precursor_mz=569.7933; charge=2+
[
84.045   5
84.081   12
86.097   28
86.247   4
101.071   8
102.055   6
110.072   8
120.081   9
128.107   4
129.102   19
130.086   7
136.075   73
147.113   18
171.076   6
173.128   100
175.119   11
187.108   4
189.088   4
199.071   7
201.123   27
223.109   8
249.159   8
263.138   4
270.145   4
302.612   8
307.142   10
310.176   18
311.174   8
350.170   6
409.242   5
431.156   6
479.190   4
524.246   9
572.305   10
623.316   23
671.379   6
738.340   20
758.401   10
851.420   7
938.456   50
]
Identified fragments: 175.119 -> y1 +R | 524.246 -> y4 +GYE | 623.316 -> y5 +V | 738.340 -> y6 +D | 851.420 -> y7 +I | 938.456 -> y8 +S | 201.123 -> b2 +TV | 270.145 -> b3-18 | 173.128 -> a2 | 187.108 -> int VS | 84.045 -> imm. E-18 | 86.097 -> imm. L/I | 102.055 -> imm. E | 136.075 -> imm. Y
What it could be: {"TVSIDVGYER": "99%"}
Mods: none; Formula: C49H79N13O18; Monoisotopic mass: 1137.5666 Da; Error: +4.8 ppm; Share of listed intensity explained: 63%; Cleavages seen: 6 of 9; Source protein: Actin (ASPBRDRAFT_44667, A0A1L9UFP9); Residues: 286-295; Taxon: Aspergillus brasiliensis; Order not fixed by the main ion series: T1-V2, G7-E9

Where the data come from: Organism: Aspergillus brasiliensis CBS 101740. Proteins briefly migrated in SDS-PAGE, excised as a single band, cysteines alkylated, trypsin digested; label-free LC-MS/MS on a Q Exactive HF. The sample: strain: CBS 101740; material: conidia; treatment: untreated control; dose: 0 J/cm2. Protease: trypsin. Mass spectrometer used: Q Exactive HF.